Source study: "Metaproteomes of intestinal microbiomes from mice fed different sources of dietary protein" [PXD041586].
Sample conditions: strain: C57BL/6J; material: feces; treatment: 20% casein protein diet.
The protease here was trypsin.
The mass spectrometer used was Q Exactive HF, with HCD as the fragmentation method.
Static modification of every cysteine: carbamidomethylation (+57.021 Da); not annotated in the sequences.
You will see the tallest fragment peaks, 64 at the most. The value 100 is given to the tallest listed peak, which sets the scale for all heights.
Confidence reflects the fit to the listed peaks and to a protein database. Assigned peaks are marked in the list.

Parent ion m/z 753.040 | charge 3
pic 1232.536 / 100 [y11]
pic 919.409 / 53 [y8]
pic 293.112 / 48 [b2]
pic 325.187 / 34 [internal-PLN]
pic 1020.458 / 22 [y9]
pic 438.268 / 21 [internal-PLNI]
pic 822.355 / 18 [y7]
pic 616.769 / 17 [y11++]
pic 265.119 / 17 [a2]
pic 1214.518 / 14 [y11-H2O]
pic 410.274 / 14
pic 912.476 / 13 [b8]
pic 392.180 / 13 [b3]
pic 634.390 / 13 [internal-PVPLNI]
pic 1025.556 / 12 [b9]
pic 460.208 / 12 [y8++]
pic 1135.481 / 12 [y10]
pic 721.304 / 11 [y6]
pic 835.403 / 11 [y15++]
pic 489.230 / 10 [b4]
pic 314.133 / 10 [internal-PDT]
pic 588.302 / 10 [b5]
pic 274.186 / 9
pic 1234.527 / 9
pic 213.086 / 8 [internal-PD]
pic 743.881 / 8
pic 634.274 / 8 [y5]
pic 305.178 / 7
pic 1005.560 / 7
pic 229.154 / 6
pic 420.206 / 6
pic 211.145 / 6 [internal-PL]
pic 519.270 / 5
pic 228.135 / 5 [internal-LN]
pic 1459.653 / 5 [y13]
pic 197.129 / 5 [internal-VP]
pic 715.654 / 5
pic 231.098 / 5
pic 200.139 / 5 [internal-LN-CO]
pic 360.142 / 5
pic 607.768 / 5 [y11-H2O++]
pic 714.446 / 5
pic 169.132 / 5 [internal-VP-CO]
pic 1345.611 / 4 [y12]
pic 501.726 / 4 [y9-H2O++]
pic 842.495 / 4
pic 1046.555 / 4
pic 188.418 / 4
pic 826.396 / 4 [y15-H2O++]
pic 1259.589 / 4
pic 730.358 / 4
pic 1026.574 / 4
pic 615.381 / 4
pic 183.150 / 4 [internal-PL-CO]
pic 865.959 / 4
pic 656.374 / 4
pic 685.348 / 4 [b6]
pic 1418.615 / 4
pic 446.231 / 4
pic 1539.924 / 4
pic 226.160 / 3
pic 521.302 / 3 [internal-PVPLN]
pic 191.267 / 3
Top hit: YEVPVPLNIPDTPTSSEENR
Confidence in the match: 99%
Modified residues: none | Elemental formula: C98H153N25O36 | Matched intensity: 79% | Bonds covered: 14 of 19 | Observed mass: 2256.098 Da | Order taken from the database: Y1-E2, S16-R20